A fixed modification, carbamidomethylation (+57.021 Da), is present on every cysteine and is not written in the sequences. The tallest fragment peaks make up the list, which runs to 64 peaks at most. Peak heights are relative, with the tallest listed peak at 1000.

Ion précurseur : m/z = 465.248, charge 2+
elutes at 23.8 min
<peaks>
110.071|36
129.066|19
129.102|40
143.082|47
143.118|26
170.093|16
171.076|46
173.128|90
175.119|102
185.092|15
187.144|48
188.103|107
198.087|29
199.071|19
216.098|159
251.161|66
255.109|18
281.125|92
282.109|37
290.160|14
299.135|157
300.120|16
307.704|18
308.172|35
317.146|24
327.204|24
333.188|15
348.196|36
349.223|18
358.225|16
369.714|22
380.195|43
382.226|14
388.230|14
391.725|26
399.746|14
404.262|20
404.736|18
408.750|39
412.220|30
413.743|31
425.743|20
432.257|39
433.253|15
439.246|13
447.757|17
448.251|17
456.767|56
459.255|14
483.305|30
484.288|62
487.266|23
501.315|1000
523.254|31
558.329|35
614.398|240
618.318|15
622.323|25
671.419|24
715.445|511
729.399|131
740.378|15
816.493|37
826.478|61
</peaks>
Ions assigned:
m/z 523.254: y_4
m/z 622.323: y_5 +V
m/z 380.195: y_6++ +H
m/z 308.172: b_3 +GLH
m/z 129.102: y_1-H2O
m/z 459.255: y_4-CH4SO
m/z 348.196: y_6-CH4SO++
m/z 290.160: b_3-H2O
m/z 143.118: a_2
m/z 110.071: H immonium
Match: GLHVTM(+15.99)QK [strong, 90%]
Matched intensity: 7% | Bonds covered: 3 of 7 | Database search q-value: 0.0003 | Source protein: CTP synthase (pyrG, P9WHK7) | Protein positions: 39-46

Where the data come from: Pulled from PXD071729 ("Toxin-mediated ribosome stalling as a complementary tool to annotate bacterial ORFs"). The specimen is from Mycobacterium tuberculosis H37Rv. The enzyme used for digestion was trypsin. What were the spectra measured on? Orbitrap Eclipse.